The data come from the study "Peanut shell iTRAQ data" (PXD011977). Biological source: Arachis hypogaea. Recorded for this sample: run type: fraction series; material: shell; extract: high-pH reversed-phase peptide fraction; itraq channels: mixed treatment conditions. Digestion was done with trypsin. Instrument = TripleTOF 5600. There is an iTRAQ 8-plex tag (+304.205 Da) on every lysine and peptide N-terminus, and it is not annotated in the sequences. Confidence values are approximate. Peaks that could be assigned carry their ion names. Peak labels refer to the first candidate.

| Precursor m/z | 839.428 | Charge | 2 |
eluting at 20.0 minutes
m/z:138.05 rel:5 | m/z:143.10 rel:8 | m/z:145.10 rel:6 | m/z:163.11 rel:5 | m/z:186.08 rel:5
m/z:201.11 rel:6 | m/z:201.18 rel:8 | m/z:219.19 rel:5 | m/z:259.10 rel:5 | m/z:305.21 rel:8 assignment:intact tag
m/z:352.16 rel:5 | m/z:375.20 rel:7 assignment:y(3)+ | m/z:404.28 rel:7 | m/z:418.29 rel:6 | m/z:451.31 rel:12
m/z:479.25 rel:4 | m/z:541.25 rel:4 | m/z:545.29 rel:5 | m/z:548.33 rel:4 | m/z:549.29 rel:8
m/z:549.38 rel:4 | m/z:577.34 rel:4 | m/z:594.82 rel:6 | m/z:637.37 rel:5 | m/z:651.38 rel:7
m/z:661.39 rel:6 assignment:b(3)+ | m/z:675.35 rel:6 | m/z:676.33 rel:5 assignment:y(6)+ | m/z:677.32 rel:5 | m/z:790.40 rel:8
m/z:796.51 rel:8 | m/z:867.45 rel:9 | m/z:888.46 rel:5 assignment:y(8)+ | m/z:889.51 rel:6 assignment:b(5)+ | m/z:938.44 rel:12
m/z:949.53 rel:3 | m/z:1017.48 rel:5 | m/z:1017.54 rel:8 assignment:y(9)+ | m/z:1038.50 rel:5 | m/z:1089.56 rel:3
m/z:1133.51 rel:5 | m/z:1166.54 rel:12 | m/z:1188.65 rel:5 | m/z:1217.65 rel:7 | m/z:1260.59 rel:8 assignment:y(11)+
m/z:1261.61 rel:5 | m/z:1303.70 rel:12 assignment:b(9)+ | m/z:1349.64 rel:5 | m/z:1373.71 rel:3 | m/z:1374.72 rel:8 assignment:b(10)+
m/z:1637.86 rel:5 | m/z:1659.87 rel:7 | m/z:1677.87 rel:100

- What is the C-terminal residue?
  Arginine, symbol R.

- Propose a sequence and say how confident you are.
  IQDEVIVSDAER [very high, 99%]

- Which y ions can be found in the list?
  y3, y6, y8, y9 and y11.

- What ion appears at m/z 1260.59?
  m/z 1260.59 is labelled y(11)+, which refers to the last 11 residues (QDEVIVSDAER), charge 1+.

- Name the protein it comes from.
  Nucleoporin Nup54 alpha-helical domain-containing protein (Ahy_A03g010176, A0A445DLE3), residues 216 to 227; the same sequence is also encoded elsewhere (other genes: 1).